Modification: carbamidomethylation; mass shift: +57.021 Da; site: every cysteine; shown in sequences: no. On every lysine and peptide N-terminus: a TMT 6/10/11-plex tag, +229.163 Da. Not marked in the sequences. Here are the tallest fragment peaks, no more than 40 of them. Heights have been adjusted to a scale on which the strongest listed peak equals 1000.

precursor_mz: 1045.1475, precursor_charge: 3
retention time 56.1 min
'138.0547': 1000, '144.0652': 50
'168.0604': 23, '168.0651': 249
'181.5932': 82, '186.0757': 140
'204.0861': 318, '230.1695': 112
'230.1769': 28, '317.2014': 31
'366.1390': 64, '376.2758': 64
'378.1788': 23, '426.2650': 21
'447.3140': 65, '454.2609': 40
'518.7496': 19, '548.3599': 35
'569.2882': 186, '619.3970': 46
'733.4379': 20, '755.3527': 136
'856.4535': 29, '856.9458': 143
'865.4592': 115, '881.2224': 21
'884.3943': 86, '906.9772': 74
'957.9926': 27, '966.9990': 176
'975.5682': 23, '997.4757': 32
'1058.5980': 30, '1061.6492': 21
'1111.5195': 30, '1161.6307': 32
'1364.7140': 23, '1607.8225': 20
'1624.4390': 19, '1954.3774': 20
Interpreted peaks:
y1 +K 376.2758
y2 +A 447.3140
y3 +T 548.3599
y4 +A 619.3970
y5 +N 733.4379
y7 +EL 975.5682
y9 +AD 1161.6307
b1 +S 317.2014
b2 +H 454.2609
b3 +D 569.2882
b5 +AD 755.3527
b5++ 378.1788
b6 +E 884.3943
b7 +L 997.4757
b8 +N 1111.5195
a2 426.2650
HexNAc fragment oxonium 138.0547
HexNAc fragment oxonium 144.0652
HexNAc-2H2O oxonium 168.0651
HexNAc-H2O oxonium 186.0757
HexNAc oxonium 204.0861
HexHexNAc oxonium 366.1390
Y0++ 865.4592
Y1++ 966.9990
intact tag 230.1695
Proposed peptide: SHDADELNATAK with an N-glycan of about 1404 Da, composition not settled (fairly high, 90%)

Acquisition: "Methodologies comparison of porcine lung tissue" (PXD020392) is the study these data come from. Taxonomy: Sus scrofa domesticus. The study compares lung proteomes of control pigs and pigs that breathed hydrogen sulfide, using this as a test case for MS2, SPS-MS3 and real-time-search MS3 acquisition of TMT-labelled peptides. All conditions are pooled in one TMT 11-plex, so each run holds a mix of control and H2S samples and differs only in acquisition method. Sample conditions: material: lung tissue; tmt mix: control and hydrogen sulfide inhalation lung samples; fraction: fraction 4. The enzyme used for digestion was trypsin. The measurements used Orbitrap Fusion Lumos as the mass spectrometer and HCD for fragmentation.